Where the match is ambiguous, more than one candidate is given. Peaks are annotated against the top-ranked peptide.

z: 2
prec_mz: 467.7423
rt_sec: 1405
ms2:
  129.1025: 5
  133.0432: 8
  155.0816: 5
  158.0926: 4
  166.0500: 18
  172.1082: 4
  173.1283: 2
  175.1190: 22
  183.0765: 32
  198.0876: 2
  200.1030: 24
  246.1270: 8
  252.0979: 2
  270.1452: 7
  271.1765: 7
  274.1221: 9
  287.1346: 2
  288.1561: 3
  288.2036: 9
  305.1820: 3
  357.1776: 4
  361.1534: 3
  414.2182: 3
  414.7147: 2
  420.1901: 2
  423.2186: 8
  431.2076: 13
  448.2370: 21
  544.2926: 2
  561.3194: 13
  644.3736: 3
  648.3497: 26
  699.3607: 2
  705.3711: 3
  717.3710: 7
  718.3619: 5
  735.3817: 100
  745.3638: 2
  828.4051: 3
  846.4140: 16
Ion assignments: 175.12 y1 +R, 288.20 y2 +L, 448.24 y3 +C(+57.02), 561.32 y4 +L, 648.35 y5 +S, 735.38 y6 +S, 200.10 b2 +AQ, 287.13 b3 +S, 158.09 y1-NH3, 271.18 y2-NH3, 431.21 y3-NH3, 544.29 y4-NH3, 717.37 y6-H2O, 718.36 y6-NH3, 846.41 y7-NH3, 423.22 y7-H2O 2+, 183.08 b2-NH3, 172.11 a2, 246.13 int LC(+57.02)-CO, 270.15 int SSL-H2O, 274.12 int LC(+57.02), 288.16 int SSL, 361.15 int SLC(+57.02), 133.04 C(cam) immonium
Likeliest peptide: AQSSLC(+57.02)LR (near certain)
Error: -0.2 ppm | Matched intensity: 85% | Bond coverage: 6 of 7

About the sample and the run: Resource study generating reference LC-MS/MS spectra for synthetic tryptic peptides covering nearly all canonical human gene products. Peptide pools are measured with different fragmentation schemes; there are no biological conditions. Conditions of this sample: run type: standard. Ion dissociation was performed by HCD. The sample consists of synthetic peptides.